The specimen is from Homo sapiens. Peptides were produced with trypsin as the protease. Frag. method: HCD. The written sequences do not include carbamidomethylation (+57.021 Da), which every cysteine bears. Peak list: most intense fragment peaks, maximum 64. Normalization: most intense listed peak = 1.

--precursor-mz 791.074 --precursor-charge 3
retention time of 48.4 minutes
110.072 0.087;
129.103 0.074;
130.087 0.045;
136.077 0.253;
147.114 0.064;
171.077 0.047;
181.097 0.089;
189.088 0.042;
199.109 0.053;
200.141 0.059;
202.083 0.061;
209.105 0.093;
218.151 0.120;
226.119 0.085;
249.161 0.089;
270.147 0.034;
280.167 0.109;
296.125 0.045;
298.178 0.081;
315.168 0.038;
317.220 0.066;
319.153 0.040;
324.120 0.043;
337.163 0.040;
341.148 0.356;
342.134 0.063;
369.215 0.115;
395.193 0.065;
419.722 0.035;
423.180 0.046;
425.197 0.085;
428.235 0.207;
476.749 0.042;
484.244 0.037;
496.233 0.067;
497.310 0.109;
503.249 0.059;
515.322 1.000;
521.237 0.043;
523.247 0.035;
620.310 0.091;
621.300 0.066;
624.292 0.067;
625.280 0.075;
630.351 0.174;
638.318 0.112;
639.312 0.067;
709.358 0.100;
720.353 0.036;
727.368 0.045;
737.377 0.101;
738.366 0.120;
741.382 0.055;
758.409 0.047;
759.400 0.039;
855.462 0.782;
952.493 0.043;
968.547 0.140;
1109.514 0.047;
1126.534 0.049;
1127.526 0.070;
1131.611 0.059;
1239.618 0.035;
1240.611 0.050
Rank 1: TWHAQISTSN[Deamidated]LYLPQDPTVAK - weak; else TWHAQ[Deamidated]ISTSNLYLPQDPTVAK - very weak; else TWHAQISTSNLYLPQDPTVAK as its M+1 isotope - very weak
From protein: Serine/threonine-protein kinase PAK 6 (PAK6, Q9NQU5)
Species: Homo sapiens
Explained peaks for the first candidate:
110.072 0.087 [immonium H];
129.103 0.074 [y1-H2O];
130.087 0.045 [y1-NH3];
136.077 0.253 [immonium Y];
147.114 0.064 [y1];
171.077 0.047 [internal ST-H2O];
181.097 0.089 [internal PT-H2O];
189.088 0.042 [internal ST];
199.109 0.053 [internal PT];
200.141 0.059 [y2-H2O];
202.083 0.061 [unknown];
209.105 0.093 [internal HA];
218.151 0.120 [y2];
226.119 0.085 [internal PQ];
249.161 0.089 [y5-H2O++];
270.147 0.034 [unknown];
280.167 0.109 [internal PTV-H2O];
296.125 0.045 [unknown];
298.178 0.081 [internal PTV];
315.168 0.038 [unknown];
317.220 0.066 [y3];
319.153 0.040 [unknown];
324.120 0.043 [unknown];
337.163 0.040 [internal HAQ];
341.148 0.356 [internal PQD];
342.134 0.063 [unknown];
369.215 0.115 [internal PTVA];
395.193 0.065 [unknown];
419.722 0.035 [y8-NH3++];
423.180 0.046 [unknown];
425.197 0.085 [b3];
428.235 0.207 [y8++];
476.749 0.042 [unknown];
484.244 0.037 [unknown];
496.233 0.067 [b4];
497.310 0.109 [y5-H2O];
503.249 0.059 [unknown];
515.322 1.000 [y5];
521.237 0.043 [unknown];
523.247 0.035 [internal WHAQ];
620.310 0.091 [unknown];
621.300 0.066 [unknown];
624.292 0.067 [b5];
625.280 0.075 [unknown];
630.351 0.174 [y6];
638.318 0.112 [internal PQDPTV];
639.312 0.067 [unknown];
709.358 0.100 [unknown];
720.353 0.036 [b6-NH3];
727.368 0.045 [unknown];
737.377 0.101 [b6];
738.366 0.120 [unknown];
741.382 0.055 [y7-NH3];
758.409 0.047 [y7];
759.400 0.039 [unknown];
855.462 0.782 [y8];
952.493 0.043 [unknown];
968.547 0.140 [y9];
1109.514 0.047 [b10-H2O];
1126.534 0.049 [unknown];
1127.526 0.070 [b10];
1131.611 0.059 [y10];
1239.618 0.035 [unknown];
1240.611 0.050 [b11]